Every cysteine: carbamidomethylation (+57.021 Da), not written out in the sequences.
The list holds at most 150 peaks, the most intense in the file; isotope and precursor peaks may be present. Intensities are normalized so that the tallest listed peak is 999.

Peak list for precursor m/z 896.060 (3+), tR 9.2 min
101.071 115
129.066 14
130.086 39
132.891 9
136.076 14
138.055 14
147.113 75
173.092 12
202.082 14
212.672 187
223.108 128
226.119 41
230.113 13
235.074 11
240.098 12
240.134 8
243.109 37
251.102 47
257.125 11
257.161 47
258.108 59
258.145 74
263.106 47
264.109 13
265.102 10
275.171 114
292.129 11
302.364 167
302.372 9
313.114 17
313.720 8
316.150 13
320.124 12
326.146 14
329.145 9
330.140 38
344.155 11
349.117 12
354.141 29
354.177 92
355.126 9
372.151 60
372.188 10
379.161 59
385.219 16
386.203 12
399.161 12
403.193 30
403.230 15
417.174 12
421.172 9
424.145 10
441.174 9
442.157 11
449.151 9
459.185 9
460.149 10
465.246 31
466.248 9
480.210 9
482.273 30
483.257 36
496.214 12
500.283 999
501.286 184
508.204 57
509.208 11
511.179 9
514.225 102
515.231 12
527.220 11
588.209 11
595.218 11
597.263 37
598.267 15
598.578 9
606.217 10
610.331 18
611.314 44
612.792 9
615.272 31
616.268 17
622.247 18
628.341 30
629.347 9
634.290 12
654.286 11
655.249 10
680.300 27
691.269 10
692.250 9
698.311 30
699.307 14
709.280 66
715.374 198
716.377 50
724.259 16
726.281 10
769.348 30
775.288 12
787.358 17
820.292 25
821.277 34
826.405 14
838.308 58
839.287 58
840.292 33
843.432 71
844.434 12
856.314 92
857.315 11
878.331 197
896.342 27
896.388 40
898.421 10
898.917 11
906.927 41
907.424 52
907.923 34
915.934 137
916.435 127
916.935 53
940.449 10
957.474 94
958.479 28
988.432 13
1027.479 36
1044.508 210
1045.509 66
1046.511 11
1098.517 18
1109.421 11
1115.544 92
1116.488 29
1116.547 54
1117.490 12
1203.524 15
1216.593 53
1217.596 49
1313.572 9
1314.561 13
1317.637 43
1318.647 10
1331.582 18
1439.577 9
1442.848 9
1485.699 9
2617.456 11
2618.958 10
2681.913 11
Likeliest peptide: SYQENSM(+15.99)PSSGGQTTASNQSQPQQK
Reliability: 99%
Mods: oxidation on M7 | Elemental formula: C106H168N34O46S | Calculated monoisotopic mass: 2685.1573 Da | Share of listed intensity explained: 75% | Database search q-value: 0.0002 | Protein: Lipoprotein (JBJ86_03495, A0AAN5PF07) | Location: 37-61 | Observed mass: 2685.158 Da | Cleavage: one end was not made by the enzyme | Residues the ladder does not order: S1-Y2, P8-Q13
What each peak is:
| m/z | ion |
|---|---|
| 101.071 | Imm-Q |
| 130.086 | y1-NH3 |
| 136.076 | Imm-Y |
| 147.113 | y1 |
| 173.092 | internal TA |
| 202.082 | internal NS |
| 223.108 | a2 |
| 226.119 | internal QP |
| 230.113 | internal QT |
| 235.074 | internal SM(+15.99) |
| 240.098 | internal QE-H2O |
| 243.109 | internal NQ |
| 251.102 | b2 |
| 257.125 | internal QQ |
| 257.161 | y2-H2O |
| 258.108 | internal QE |
| 258.145 | y2-NH3 |
| 275.171 | y2 |
| 292.129 | internal YQ |
| 326.146 | internal QSQ-H2O |
| 329.145 | internal PSSG |
| 330.140 | internal SNQ |
| 344.155 | internal QSQ |
| 349.117 | internal NSM(+15.99) |
| 354.141 | internal QEN-H2O |
| 354.177 | internal QPQ |
| 372.151 | internal QEN |
| 379.161 | b3 |
| 385.219 | y3-H2O |
| 386.203 | y3-NH3 |
| 403.230 | y3 |
| 417.174 | internal SNQS |
| 421.172 | internal YQE |
| 459.185 | internal QENS |
| 480.210 | a4 |
| 482.273 | y4-H2O |
| 483.257 | y4-NH3 |
| 500.283 | y4 |
| 501.286 | y4 iso1 |
| 508.204 | b4 |
| 509.208 | b4 iso1 |
| 514.225 | internal PSSGGQ |
| 515.231 | internal PSSGGQ iso1 |
| 611.314 | y5-NH3 |
| 622.247 | b5 |
| 628.341 | y5 |
| 629.347 | y5 iso1 |
| 691.269 | b6-H2O |
| 692.250 | b6-NH3 |
| 709.280 | b6 |
| 715.374 | y6 |
| 716.377 | y6 iso1 |
| 826.405 | y7-NH3 |
| 838.308 | b7-H2O |
| 839.287 | b7-NH3 |
| 840.292 | b7-NH3 iso1 |
| 843.432 | y7 |
| 844.434 | y7 iso1 |
| 856.314 | b7 |
| 857.315 | b7 iso1 |
| 906.927 | y18-H2O^2+ |
| 907.424 | y18-NH3^2+ |
| 907.923 | y18-NH3^2+ iso1 |
| 915.934 | y18^2+ |
| 916.435 | y18^2+ iso1 |
| 916.935 | y18^2+ iso2 |
| 940.449 | y8-NH3 |
| 957.474 | y8 |
| 958.479 | y8 iso1 |
| 1027.479 | y9-NH3 |
| 1044.508 | y9 |
| 1045.509 | y9 iso1 |
| 1046.511 | y9 iso2 |
| 1098.517 | y10-NH3 |
| 1109.421 | b10-H2O |
| 1115.544 | y10 |
| 1116.547 | y10 iso1 |
| 1216.593 | y11 |
| 1217.596 | y11 iso1 |
| 1317.637 | y12 |
| 1318.647 | y12 iso1 |
| 1485.699 | y14-NH3 |

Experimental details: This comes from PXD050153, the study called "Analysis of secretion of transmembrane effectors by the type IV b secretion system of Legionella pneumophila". Sampled organism(s): Legionella pneumophila. Proteins were digested with trypsin. Mass spectrometer: Q Exactive. Fragmentation method: HCD.